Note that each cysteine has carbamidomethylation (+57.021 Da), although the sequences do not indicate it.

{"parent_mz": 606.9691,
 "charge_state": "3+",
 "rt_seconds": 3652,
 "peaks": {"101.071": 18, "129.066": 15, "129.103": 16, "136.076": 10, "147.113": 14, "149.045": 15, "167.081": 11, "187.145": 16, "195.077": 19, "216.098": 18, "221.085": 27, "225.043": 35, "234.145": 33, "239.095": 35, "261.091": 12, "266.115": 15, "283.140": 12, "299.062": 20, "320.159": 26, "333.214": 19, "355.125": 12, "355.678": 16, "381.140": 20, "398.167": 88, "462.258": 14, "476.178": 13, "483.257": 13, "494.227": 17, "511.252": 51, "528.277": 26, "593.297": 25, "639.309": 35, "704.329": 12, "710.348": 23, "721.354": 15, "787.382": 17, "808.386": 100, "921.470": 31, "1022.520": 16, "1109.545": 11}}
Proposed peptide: (+26.02)-QGADLQASTISQMEVSK [likely]
What each peak is: [(101.071, "Q immonium"), (129.066, "internal GA"), (129.103, "y1-18"), (147.113, "y1"), (195.077, "b2-17"), (216.098, "internal SQ"), (234.145, "y2"), (261.091, "internal ME"), (266.115, "b3-17"), (283.140, "b3"), (333.214, "y3"), (381.140, "b4-17"), (398.167, "b4"), (462.258, "y4"), (476.178, "internal SQME"), (483.257, "a5"), (494.227, "b5-17"), (511.252, "b5"), (593.297, "y5"), (639.309, "b6"), (704.329, "y6-17"), (710.348, "b7"), (721.354, "y6"), (808.386, "y7"), (921.470, "y8"), (1022.520, "y9"), (1109.545, "y10")]

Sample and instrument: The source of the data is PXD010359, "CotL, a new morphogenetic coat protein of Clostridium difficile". The sample was sourced from Clostridioides difficile 630. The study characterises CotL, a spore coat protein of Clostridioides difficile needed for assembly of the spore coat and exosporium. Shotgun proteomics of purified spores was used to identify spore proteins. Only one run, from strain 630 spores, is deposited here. Sample details: strain: 630; material: spores; extract: total spore proteins, urea 8 M. Digestion of the proteins employed trypsin. The measurements used Q Exactive HF as the mass spectrometer and HCD for fragmentation.